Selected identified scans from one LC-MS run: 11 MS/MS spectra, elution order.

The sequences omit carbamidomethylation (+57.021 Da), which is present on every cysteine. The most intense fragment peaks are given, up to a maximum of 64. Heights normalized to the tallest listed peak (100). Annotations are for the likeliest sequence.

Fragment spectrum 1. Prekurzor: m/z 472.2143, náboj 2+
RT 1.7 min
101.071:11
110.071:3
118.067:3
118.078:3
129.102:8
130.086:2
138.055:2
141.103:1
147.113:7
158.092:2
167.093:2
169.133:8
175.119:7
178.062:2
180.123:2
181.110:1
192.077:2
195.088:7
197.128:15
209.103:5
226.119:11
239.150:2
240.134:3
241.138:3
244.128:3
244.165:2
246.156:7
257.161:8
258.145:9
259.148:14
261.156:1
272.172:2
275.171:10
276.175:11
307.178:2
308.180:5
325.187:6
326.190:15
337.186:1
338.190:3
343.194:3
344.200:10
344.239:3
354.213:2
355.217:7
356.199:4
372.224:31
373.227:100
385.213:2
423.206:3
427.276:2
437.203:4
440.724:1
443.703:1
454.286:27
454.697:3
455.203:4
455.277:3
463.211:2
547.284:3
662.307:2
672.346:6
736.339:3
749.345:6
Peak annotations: {"y(1)": 175.119, "y(2)": 246.156, "y(5)": 547.284, "y(6)": 662.307, "y(7)": 749.345, "y(8)++": 443.703, "b(2)": 195.088, "y(1)-NH3": 158.092, "a(2)": 167.093, "parent-H2O++": 463.211, "immonium H": 110.071}
Sequence: GHSDTEAAR
Match probability: 0.90
Backbone bonds with an ion: 6 of 8

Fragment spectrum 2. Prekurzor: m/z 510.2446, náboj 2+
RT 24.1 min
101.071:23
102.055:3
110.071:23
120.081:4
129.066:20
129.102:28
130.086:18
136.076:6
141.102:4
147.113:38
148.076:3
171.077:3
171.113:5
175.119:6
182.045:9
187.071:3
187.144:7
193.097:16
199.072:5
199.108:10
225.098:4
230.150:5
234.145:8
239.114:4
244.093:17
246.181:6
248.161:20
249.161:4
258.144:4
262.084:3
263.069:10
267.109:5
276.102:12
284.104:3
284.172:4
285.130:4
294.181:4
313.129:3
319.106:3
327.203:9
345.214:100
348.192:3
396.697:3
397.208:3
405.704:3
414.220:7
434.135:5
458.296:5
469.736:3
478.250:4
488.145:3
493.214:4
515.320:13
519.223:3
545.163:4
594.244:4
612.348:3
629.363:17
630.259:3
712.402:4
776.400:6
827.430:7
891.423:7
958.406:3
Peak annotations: {"y(1)": 147.113, "y(2)": 248.161, "y(3)": 345.214, "y(4)": 458.296, "y(5)": 515.320, "y(6)": 629.363, "y(7)": 776.400, "y(8)": 891.423, "b(2)": 129.066, "b(3)": 244.093, "y(1)-H2O": 129.102, "y(1)-NH3": 130.086, "y(2)-H2O": 230.150, "y(3)-H2O": 327.203, "y(5)-H2O++": 249.161, "y(7)-CH4SO": 712.402, "y(8)-CH4SO": 827.430, "b(5)-NH3": 488.145, "b(6)-NH3": 545.163, "a(2)": 101.071, "parent-CH4SO++": 478.250, "internal-GL": 171.113, "internal-AD": 187.071, "internal-PT": 199.108, "internal-M[+15.9949]N": 262.084, "internal-DM[+15.9949]": 263.069, "internal-M[+15.9949]NG": 319.106, "internal-DM[+15.9949]NG": 434.135}
Sequence: GADM[+15.9949]NGLPTK
Match probability: 0.99
Backbone bonds with an ion: 8 of 9

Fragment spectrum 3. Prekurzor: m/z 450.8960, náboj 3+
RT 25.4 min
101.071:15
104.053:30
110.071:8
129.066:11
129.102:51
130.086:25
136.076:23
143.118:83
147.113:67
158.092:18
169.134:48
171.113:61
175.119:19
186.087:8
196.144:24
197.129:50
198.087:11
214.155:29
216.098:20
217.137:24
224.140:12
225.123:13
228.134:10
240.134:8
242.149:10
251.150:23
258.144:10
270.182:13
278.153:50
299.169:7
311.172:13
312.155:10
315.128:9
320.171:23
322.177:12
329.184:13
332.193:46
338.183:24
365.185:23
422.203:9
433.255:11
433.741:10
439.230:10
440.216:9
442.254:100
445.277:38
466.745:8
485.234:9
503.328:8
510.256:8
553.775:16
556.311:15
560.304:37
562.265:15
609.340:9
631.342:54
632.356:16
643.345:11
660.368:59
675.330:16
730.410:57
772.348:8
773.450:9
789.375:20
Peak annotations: {"y(1)": 147.113, "y(4)": 503.328, "y(8)++": 466.745, "y(9)++": 510.256, "y(10)++": 553.775, "y(1)-H2O": 129.102, "y(1)-NH3": 130.086, "a(2)": 217.137, "immonium M": 104.053}
Sequence: LMSSGNEESLRK
Match probability: 0.90
Backbone bonds with an ion: 5 of 11
Apparently also in the isolation window: QLSQLGQK (2+), giving b(2) 242.149, b(3) 329.184, y(3) 332.193, y(4) 445.277, y(6) 660.368, y(7) 773.450

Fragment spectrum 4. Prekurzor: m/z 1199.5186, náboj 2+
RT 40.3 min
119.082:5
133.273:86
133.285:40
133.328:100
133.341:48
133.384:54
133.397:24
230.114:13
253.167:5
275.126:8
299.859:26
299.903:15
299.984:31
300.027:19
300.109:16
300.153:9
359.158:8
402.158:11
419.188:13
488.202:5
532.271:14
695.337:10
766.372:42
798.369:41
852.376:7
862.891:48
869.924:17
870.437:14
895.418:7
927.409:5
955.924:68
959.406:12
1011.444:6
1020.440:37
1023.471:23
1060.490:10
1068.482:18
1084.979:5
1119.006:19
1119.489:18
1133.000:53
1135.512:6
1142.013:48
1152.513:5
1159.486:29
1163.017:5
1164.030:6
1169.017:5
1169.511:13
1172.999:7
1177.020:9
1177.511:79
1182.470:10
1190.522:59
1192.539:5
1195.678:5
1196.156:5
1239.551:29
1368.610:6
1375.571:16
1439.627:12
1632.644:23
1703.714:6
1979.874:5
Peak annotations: {"y(3)": 419.188, "y(4)": 532.271, "y(5)": 695.337, "y(6)": 766.372, "y(7)": 895.418, "y(8)": 1023.471, "y(9)": 1152.513, "y(10)": 1239.551, "y(11)": 1368.610, "y(12)": 1439.627, "y(13)++": 798.369, "y(14)++": 862.891, "y(15)++": 927.409, "y(16)++": 955.924, "y(17)++": 1020.440, "y(18)++": 1084.979, "b(2)": 230.114, "b(3)": 359.158, "b(4)": 488.202, "b(8)": 959.406, "b(10)": 1159.486, "b(12)": 1375.571, "b(14)": 1632.644, "b(15)": 1703.714, "b(17)": 1979.874, "b(18)++": 1068.482, "b(19)++": 1133.000, "y(3)-NH3": 402.158, "y(17)-H2O++": 1011.444, "parent-H2O++": 1190.522}
Sequence: TQEEGEERAESEQEAYLRED
Match probability: 0.99
Backbone bonds with an ion: 18 of 19

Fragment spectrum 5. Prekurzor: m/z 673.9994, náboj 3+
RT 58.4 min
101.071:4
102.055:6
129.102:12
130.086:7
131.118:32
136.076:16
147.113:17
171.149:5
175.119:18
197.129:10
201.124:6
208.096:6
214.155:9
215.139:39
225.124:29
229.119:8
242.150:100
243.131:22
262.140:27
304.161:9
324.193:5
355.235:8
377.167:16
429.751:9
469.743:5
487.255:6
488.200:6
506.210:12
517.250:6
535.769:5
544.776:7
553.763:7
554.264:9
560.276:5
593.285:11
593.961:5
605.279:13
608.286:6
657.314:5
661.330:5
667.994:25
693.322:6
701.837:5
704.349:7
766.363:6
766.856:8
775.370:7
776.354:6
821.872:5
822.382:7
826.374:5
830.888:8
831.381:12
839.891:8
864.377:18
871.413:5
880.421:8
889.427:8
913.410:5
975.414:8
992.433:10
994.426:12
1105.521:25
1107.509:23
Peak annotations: {"y(1)": 175.119, "y(2)": 304.161, "y(6)++": 429.751, "y(8)++": 544.776, "y(11)++": 701.837, "y(12)++": 775.370, "y(13)++": 839.891, "y(14)++": 889.427, "b(2)": 243.131, "y(8)-H2O++": 535.769, "y(9)-H2O++": 593.285, "y(10)-H2O++": 657.314, "y(11)-NH3++": 693.322, "y(12)-H2O++": 766.363, "y(12)-NH3++": 766.856, "y(13)-H2O++": 830.888, "y(13)-NH3++": 831.381, "y(14)-H2O++": 880.421, "b(2)-H2O": 225.124, "b(3)-H2O": 324.193, "a(1)": 102.055, "a(2)": 215.139, "parent-H2O+++": 667.994, "immonium Q": 101.071}
Sequence: ELVEFAQDDDRLREER
Match probability: 0.99
Backbone bonds with an ion: 8 of 15
Apparently also in the isolation window: LQIQCVVEDDK (2+), giving y(1) 147.113, b(2) 242.150, y(2) 262.140, b(3) 355.235, y(3) 377.167, y(4) 506.210, y(5) 605.279, y(6) 704.349, y(7) 864.377, y(8) 992.433, y(9) 1105.521

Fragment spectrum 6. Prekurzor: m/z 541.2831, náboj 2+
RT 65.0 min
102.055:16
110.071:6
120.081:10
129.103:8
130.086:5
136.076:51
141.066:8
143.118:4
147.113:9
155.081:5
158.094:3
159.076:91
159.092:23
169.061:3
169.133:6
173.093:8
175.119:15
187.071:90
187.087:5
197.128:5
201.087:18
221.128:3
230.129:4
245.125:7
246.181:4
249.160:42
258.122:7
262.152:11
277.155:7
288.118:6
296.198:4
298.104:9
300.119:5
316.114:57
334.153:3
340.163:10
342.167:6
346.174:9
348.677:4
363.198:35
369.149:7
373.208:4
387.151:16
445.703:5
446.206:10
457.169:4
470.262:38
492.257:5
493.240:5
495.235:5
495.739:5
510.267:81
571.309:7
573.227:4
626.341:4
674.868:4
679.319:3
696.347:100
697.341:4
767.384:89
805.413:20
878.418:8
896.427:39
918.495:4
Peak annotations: {"y(1)": 147.113, "y(3)": 373.208, "y(4)": 470.262, "y(5)": 571.309, "y(7)": 805.413, "y(8)": 918.495, "b(2)": 277.155, "y(1)-H2O": 129.103, "y(1)-NH3": 130.086, "b(3)-H2O": 346.174, "b(4)-H2O": 493.240, "a(2)": 249.160, "immonium E": 102.055, "immonium F": 120.081, "immonium Y": 136.076}
Sequence: YLSFTPPEK
Match probability: 0.99
Backbone bonds with an ion: 6 of 8
Apparently also in the isolation window: DAEAWFTSR (2+), giving y(1) 175.119, b(2) 187.071, y(2) 262.152, b(3) 316.114, y(3) 363.198, b(4) 387.151, y(4) 510.267, b(5) 573.227, y(5) 696.347, y(6) 767.384, y(7) 896.427

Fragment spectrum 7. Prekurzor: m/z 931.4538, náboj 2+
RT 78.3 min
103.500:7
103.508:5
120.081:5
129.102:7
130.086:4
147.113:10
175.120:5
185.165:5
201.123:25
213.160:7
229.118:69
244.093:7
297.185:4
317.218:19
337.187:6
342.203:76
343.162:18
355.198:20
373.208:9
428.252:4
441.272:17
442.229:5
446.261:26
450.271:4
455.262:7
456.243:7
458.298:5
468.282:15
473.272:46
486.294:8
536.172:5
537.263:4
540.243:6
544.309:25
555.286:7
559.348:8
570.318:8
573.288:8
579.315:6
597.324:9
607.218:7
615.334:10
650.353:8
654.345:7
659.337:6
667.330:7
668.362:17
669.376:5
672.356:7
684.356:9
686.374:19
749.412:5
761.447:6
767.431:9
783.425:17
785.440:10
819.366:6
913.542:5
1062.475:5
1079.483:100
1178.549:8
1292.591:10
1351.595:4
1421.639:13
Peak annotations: {"y(1)": 147.113, "y(4)": 473.272, "y(5)": 544.309, "y(6)": 659.337, "y(7)": 819.366, "y(9)": 1079.483, "y(9)++": 540.243, "y(10)": 1178.549, "y(11)": 1292.591, "y(12)": 1421.639, "b(2)": 229.118, "b(3)": 342.203, "b(4)": 441.272, "b(5)": 570.318, "b(6)": 684.356, "b(7)": 783.425, "y(1)-H2O": 129.102, "y(1)-NH3": 130.086, "y(4)-H2O": 455.262, "y(4)-NH3": 456.243, "b(6)-NH3": 667.330, "a(2)": 201.123, "internal-LV-CO": 185.165, "internal-LV": 213.160, "internal-EN": 244.093, "internal-VEN": 343.162, "internal-VENV": 442.229, "internal-PYCDA": 607.218}
Sequence: DLLVENVPYCDAPTQK
Match probability: 0.99
Backbone bonds with an ion: 11 of 15

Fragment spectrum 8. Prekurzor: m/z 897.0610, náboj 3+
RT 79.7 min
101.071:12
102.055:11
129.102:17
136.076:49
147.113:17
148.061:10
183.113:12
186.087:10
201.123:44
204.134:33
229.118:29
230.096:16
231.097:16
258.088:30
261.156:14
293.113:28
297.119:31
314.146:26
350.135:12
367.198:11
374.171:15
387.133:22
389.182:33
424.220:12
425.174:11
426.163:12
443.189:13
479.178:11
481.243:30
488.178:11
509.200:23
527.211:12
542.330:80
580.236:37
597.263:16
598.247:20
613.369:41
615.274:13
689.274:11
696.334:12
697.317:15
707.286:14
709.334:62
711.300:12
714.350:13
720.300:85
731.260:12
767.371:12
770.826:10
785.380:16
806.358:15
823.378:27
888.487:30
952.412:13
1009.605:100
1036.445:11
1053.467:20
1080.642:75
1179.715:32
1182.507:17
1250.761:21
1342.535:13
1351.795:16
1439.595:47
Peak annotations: {"y(1)": 147.113, "y(2)": 204.134, "y(3)": 367.198, "y(4)": 424.220, "y(5)": 481.243, "y(7)": 709.334, "y(8)": 823.378, "y(9)": 952.412, "y(10)": 1053.467, "y(11)": 1182.507, "y(12)": 1342.535, "y(13)": 1439.595, "y(13)++": 720.300, "y(14)++": 770.826, "b(2)": 229.118, "b(6)": 707.286, "b(7)": 806.358, "b(9)": 1036.445, "y(1)-H2O": 129.102, "y(13)-H2O++": 711.300, "b(3)-H2O": 374.171, "b(6)-H2O": 689.274, "a(1)": 102.055, "a(2)": 201.123, "internal-YEG": 350.135, "internal-PCE": 387.133, "internal-YEGE": 479.178, "internal-TPCE": 488.178, "immonium Y": 136.076}
Sequence: EVYEGEVTELTPCETENPMGGYGK
Match probability: 0.99
Backbone bonds with an ion: 17 of 23

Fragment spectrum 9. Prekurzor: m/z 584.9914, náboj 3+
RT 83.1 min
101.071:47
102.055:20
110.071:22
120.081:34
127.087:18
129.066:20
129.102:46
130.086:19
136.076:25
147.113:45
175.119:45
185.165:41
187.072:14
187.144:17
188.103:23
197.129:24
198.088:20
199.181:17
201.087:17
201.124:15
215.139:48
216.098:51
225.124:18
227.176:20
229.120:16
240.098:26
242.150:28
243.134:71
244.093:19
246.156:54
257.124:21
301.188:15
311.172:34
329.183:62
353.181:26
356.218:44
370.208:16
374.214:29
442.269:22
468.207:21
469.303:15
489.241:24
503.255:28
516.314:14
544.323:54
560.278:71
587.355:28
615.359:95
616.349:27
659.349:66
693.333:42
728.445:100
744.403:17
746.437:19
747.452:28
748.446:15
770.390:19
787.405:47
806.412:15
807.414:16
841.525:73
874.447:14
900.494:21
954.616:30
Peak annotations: {"y(1)": 175.119, "y(2)": 246.156, "y(3)++": 188.103, "y(4)": 489.241, "y(5)": 560.278, "y(6)": 659.349, "y(7)": 787.405, "y(8)": 900.494, "b(2)": 243.134, "b(3)": 356.218, "b(4)": 469.303, "b(2)-H2O": 225.124, "a(2)": 215.139, "internal-LQQ": 370.208, "immonium Q": 101.071, "immonium E": 102.055}
Sequence: LEILQQQLQVANEAR
Match probability: 0.99
Backbone bonds with an ion: 11 of 14
Apparently also in the isolation window: NTLLIAGLQAR (2+), giving b(2) 216.098, b(3) 329.183, y(3) 374.214, b(4) 442.269, y(5) 544.323, y(6) 615.359, y(7) 728.445, y(8) 841.525, y(9) 954.616

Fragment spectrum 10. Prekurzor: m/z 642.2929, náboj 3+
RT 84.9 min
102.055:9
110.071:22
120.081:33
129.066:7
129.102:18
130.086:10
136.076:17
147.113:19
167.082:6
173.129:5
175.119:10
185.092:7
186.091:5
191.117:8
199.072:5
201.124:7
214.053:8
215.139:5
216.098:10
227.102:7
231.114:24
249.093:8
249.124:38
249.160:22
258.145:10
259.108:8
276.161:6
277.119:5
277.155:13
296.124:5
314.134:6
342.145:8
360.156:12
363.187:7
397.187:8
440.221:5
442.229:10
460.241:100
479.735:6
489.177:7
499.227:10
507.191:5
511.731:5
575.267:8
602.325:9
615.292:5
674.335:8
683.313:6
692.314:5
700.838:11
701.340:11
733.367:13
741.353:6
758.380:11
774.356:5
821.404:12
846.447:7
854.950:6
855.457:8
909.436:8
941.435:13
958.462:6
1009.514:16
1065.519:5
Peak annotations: {"y(1)": 147.113, "y(3)": 363.187, "y(4)": 460.241, "y(5)": 575.267, "y(6)": 674.335, "y(7)": 821.404, "y(8)": 958.462, "y(8)++": 479.735, "y(12)++": 700.838, "y(13)++": 774.356, "b(2)": 277.119, "y(1)-H2O": 129.102, "y(1)-NH3": 130.086, "y(2)-H2O": 258.145, "y(4)-H2O": 442.229, "y(8)-NH3": 941.435, "b(2)-H2O": 259.108, "b(3)-H2O": 360.156, "b(4)-H2O": 507.191, "a(1)": 102.055, "a(2)": 249.124, "internal-PS-H2O": 167.082, "internal-PS": 185.092, "internal-TM[+15.9949]": 249.093, "internal-PSE-H2O": 296.124, "internal-PSE": 314.134, "internal-HFVD": 499.227, "immonium H": 110.071, "immonium F": 120.081, "y(12)++ isotope": 701.340}
Sequence: EFTM[+15.9949]AEIEHFVDPSEK
Match probability: 0.99
Backbone bonds with an ion: 10 of 15

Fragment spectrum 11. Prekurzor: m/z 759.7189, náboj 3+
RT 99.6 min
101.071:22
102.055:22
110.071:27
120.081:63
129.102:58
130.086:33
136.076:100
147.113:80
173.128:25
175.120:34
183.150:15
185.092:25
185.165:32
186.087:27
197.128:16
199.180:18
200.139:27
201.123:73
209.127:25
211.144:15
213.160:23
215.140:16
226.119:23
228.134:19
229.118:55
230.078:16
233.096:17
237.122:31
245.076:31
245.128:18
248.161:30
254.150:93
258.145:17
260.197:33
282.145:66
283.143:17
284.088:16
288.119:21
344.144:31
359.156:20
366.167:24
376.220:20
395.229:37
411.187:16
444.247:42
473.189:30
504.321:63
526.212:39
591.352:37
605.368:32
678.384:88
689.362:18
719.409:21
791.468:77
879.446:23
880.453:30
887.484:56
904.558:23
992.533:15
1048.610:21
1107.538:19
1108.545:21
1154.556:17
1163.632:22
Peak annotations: {"y(1)": 147.113, "y(2)": 260.197, "y(4)": 504.321, "y(5)": 591.352, "y(6)": 678.384, "y(7)": 791.468, "y(8)": 904.558, "y(10)": 1048.610, "y(11)": 1163.632, "b(2)": 229.118, "b(3)": 344.144, "b(4)": 473.189, "y(1)-H2O": 129.102, "y(1)-NH3": 130.086, "a(2)": 201.123, "internal-GSL": 258.145, "immonium Q": 101.071, "immonium E": 102.055, "immonium F": 120.081}
Sequence: VEDEVNSGVGQDGSLLSSPFLK
Match probability: 0.90
Backbone bonds with an ion: 12 of 21

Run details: Organisms in this study: Homo sapiens and Mus musculus. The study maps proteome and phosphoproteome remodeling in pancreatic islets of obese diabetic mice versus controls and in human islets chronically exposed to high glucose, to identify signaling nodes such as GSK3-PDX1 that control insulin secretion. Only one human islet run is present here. Sample conditions: material: pancreatic islets. Digestion protease: trypsin. These are HCD spectra acquired on Q Exactive.